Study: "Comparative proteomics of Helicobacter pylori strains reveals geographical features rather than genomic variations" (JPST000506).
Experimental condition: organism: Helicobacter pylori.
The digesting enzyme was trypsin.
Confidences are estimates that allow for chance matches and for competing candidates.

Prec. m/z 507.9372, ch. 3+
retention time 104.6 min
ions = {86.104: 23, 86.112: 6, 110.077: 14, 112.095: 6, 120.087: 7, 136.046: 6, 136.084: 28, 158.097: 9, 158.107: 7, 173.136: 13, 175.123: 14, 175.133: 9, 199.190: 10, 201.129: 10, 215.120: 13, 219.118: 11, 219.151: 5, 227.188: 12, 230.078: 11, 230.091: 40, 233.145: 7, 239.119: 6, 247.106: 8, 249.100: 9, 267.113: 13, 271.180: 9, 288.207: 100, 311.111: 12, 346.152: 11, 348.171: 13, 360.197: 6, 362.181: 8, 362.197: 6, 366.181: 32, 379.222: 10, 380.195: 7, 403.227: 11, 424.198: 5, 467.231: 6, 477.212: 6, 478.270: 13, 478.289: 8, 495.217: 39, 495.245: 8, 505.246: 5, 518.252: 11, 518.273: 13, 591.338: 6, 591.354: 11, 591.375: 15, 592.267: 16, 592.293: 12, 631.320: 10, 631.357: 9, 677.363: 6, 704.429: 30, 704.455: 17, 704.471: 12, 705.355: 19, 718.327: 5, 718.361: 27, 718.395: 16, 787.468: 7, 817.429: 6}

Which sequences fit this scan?
DLHEPLVSIDDLR (0.99)

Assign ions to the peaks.
158.097 = y1-NH3; 175.123 = y1; 201.129 = a2; 271.180 = y2-NH3; 288.207 = y2; 348.171 = b3-H2O; 362.181 = internal LHE-H2O; 366.181 = b3; 380.195 = internal LHE; 403.227 = y3; 477.212 = b4-H2O; 495.217 = b4; 518.252 = y4; 592.267 = b5; 631.357 = y5; 677.363 = a6; 705.355 = b6; 718.361 = y6; 817.429 = y7

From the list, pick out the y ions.
y1, y2, y3, y4, y5, y6 and y7.

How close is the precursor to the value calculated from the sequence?
The computed m/z is 507.9351; the error is therefore +4.1 ppm.

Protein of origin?
Alpha-(1,3)-fucosyltransferase (NCTC13338_00869, A0A377IR29, Helicobacter pylori), residues 355 to 367 (not unique: other genes encoding it, 2).